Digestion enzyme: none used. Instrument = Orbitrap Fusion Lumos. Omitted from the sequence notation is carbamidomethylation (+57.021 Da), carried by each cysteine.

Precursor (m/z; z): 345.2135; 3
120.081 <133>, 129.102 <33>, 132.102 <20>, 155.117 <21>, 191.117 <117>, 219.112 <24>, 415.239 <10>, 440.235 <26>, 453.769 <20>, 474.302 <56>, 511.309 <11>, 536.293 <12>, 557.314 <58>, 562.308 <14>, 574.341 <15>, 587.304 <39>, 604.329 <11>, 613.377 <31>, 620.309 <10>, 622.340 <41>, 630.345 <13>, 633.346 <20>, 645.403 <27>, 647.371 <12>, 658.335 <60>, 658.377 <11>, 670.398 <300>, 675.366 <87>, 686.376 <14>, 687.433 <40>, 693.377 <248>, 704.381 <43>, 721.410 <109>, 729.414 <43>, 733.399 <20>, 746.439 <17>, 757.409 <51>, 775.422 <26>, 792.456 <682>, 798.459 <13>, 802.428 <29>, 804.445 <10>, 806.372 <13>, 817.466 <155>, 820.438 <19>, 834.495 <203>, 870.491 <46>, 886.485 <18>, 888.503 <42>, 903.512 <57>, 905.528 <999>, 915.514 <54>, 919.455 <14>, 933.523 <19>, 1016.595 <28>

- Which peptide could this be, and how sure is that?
  KAFGRSRVL
Confidence: firm

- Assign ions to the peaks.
  120.081 = Imm-F; 132.102 = y1; 191.117 = int(AF-CO); 219.112 = int(AF); 474.302 = y4; 613.377 = y5-NH3; 630.345 = b6-NH3; 647.371 = b6; 670.398 = y6-NH3; 687.433 = y6; 817.466 = y7-NH3; 834.495 = y7; 888.503 = y8-NH3; 905.528 = y8

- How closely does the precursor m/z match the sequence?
  Calculated m/z 345.2137 implies an error of -0.6 ppm.

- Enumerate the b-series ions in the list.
  b6.

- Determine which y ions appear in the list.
  y1, y4, y6, y7 and y8.

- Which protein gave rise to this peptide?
  Zinc finger protein 141 (ZNF141, Q15928, Homo sapiens), residues 374 to 382.